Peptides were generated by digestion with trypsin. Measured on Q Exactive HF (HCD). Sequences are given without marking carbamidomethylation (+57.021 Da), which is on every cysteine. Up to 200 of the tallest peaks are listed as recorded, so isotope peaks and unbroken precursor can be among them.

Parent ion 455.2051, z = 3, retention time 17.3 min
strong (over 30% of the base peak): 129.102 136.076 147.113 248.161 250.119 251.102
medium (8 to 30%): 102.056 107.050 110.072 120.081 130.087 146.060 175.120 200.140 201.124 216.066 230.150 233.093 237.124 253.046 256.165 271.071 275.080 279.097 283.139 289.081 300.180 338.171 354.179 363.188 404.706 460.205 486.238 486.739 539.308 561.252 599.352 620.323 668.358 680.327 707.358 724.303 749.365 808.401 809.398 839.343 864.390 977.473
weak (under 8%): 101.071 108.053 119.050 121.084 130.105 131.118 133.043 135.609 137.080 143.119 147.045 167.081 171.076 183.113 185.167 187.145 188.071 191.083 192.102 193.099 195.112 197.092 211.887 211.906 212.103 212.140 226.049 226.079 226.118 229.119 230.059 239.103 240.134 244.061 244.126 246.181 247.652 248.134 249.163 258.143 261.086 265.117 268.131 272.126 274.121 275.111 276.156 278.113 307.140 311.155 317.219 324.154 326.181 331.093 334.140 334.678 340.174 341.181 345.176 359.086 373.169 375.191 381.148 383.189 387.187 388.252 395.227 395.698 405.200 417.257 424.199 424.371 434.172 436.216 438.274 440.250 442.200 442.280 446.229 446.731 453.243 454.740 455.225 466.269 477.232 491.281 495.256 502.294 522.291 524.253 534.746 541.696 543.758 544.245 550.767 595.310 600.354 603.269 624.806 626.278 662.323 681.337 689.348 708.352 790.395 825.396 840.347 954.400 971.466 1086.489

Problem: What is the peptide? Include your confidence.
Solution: NYDYTSEKN[+0.9840]TK
Estimated probability: 99%
Not ruled out: nothing close

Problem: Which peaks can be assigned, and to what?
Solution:
y1: 147.11
y2: 248.16
y3: 363.19
y4: 491.28
y5: 620.32
y6: 707.36
y6(2+): 354.18
y7: 808.40
y7(2+): 404.71
y8: 971.47
y8(2+): 486.24
y9: 1086.49
b2: 278.11
y1-H2O: 129.10
y1-NH3: 130.09
y2-H2O: 230.15
y3-H2O: 345.18
y6-H2O: 689.35
y7-H2O: 790.40
y7-H2O(2+): 395.70
y8-H2O(2+): 477.23
y9-H2O(2+): 534.75
b2-NH3: 261.09
a2: 250.12
int. EKN[+0.9840]: 373.17
int. SEKN[+0.9840]: 460.21
E immonium: 102.06
Y immonium: 136.08
y1-H2O iso1: 130.11
Y immonium iso1: 137.08
y2 iso1: 249.16
y8(2+) iso1: 486.74
y7 iso1: 809.40

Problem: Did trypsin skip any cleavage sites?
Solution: 1 (after K8).

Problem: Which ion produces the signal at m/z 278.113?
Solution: It is b2 at m/z 278.113: the first 2 residues (NY), charge 1+.

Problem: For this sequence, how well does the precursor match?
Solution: The expected m/z is 455.2053, making the error -0.3 ppm.

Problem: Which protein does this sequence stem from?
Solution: Peroxiredoxin (cotE, Q18BV5), residues 335 to 345.